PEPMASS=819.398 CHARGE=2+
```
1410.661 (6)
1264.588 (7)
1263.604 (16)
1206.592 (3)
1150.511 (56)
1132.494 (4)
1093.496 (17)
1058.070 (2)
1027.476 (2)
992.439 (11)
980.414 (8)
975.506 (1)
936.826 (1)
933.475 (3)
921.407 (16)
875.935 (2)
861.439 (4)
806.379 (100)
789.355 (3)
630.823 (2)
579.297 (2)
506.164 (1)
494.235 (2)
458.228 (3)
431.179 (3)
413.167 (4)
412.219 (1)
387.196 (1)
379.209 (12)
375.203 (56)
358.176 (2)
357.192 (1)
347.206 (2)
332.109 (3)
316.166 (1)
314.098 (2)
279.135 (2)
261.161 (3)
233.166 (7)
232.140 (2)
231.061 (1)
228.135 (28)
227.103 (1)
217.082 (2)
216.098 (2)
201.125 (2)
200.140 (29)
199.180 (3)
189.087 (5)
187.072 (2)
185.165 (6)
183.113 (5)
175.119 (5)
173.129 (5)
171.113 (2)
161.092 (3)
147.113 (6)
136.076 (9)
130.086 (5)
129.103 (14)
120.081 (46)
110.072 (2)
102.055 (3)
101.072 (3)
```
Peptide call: NLFLGTADPNTDFGR
Estimated confidence: 99%
Other contenders: none close
PTMs: none | Intensity explained: 77% | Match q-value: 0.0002 | From protein: Alanine--tRNA ligase (Tb06.3D8.610, Q583T3) | Location: 54-68 | Organism: Trypanosoma brucei | Observed mass: 1636.781 Da | Order taken from the database: N1-L2, P9-T11
What each peak is: y_7 (806.38), b_3 (375.20), y_11 (1150.51), imm. F (120.08), a_2 (200.14), b_2 (228.14), y_10 (1093.50), y_12 (1263.60), y_8 (921.41), y_3 (379.21), y_9 (992.44), internal-LF-CO (233.17), y_13 (1410.66), y_1 (175.12), internal-TD-CO (189.09), y_11-H2O (1132.49), internal-LF (261.16), y_7-NH3 (789.36), internal-NT (216.10), y_2 (232.14), a_3 (347.21), y_4 (494.24), internal-AD (187.07), b_3-NH3 (358.18), internal-LG (171.11), internal-TD (217.08), b_3-H2O (357.19)

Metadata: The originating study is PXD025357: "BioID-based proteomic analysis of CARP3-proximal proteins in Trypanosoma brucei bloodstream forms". Origin (species): Trypanosoma brucei. Sample conditions: material: cells; time: bloodstream form. The proteins were cleaved with trypsin. Measurements were performed with Q Exactive as the instrument. Peaks come from MaxQuant's processed lists, in which most multiply charged fragments are given as 1+.